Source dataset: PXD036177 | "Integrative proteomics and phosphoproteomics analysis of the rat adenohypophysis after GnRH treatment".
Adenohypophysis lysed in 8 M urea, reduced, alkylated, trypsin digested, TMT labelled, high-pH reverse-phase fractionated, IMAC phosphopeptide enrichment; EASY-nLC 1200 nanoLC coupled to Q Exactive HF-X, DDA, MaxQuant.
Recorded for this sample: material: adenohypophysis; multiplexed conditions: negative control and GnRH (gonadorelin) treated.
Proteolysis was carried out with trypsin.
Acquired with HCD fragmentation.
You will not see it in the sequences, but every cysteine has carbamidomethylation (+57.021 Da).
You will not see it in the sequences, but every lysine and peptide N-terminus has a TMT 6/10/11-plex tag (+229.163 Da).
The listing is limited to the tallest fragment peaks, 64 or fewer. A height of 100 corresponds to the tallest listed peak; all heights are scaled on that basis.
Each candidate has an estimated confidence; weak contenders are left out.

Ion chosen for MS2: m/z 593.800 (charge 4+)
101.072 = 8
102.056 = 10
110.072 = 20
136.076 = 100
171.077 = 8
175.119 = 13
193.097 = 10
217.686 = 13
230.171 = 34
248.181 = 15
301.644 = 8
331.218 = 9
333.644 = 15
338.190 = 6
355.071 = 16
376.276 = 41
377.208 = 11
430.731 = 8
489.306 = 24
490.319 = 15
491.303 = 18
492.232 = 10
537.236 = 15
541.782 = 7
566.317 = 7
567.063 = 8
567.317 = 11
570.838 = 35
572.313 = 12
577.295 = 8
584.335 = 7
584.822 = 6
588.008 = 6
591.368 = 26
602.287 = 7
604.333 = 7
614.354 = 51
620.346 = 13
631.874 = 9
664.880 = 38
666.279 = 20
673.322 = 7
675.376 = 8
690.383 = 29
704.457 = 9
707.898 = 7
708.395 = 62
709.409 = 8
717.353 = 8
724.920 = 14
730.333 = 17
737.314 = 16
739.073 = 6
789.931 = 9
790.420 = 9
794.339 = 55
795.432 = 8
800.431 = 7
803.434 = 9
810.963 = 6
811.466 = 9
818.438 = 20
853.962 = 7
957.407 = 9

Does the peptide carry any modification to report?
Yes, this peptide has oxidation on M1.

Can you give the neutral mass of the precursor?
2371.171 Da, obtained as 4 × (m/z − 1.00728).

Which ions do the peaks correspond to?
376.276 (y1+ +K); 491.303 (y2+ +D); 620.346 (y3+ +E); 489.306 (y4++ +K); 570.838 (y5++ +Y); 614.354 (y6++ +S); 664.880 (y7++ +T); 708.395 (y8++ +S); 789.931 (y9++ +Y); 818.438 (y10++ +G); 853.962 (y11++ +A); 377.208 (b1+ +M(ox)); 537.236 (b2+ +C); 666.279 (b3+ +E); 737.314 (b4+ +A); 794.339 (b5+ +G); 957.407 (b6+ +Y); 673.322 (b4-CH4SO+); 709.409 (internal-TSYK); 102.056 (Imm-E); 136.076 (Imm-Y); 230.171 (cleaved tag)

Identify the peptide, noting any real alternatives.
M(ox)CEAGYSTSYKEDK
Confidence: 99%
Competing matches: none found

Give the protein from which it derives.
Cathepsin B (Ctsb, P00787), residues 210 to 223.